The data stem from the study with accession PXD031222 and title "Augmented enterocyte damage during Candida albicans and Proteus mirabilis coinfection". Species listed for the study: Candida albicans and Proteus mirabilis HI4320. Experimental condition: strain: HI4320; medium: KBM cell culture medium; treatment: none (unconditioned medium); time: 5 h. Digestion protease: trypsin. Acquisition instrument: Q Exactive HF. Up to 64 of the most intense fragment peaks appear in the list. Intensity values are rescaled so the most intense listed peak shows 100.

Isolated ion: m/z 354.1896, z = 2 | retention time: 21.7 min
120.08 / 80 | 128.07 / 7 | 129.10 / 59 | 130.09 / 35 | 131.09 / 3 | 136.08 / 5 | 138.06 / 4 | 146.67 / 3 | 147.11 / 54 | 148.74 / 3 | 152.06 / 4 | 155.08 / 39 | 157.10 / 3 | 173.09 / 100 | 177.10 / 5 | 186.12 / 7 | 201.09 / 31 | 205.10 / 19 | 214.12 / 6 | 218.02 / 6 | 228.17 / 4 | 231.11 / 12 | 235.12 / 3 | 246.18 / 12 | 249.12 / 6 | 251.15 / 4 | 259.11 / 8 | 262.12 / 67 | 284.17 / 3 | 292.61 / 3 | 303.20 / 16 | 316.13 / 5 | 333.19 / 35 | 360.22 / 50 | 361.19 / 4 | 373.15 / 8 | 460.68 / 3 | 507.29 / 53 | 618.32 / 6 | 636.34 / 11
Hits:
* AEFGGVK, probability 99%
Precursor error: -0.5 ppm
Cleavages seen: 6 of 6
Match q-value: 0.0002
Species: Proteus mirabilis
Precursor neutral mass: 706.365 Da
Fragment matches: 147.11 y1, 246.18 y2, 303.20 y3, 360.22 y4, 507.29 y5, 636.34 y6, 201.09 b2, 129.10 y1-H2O, 130.09 y1-NH3, 228.17 y2-H2O, 618.32 y6-H2O, 173.09 a2, 157.10 int. GV, 177.10 int. FG-CO, 205.10 int. FG, 214.12 int. GGV, 262.12 int. FGG, 361.19 int. FGGV, 120.08 immonium F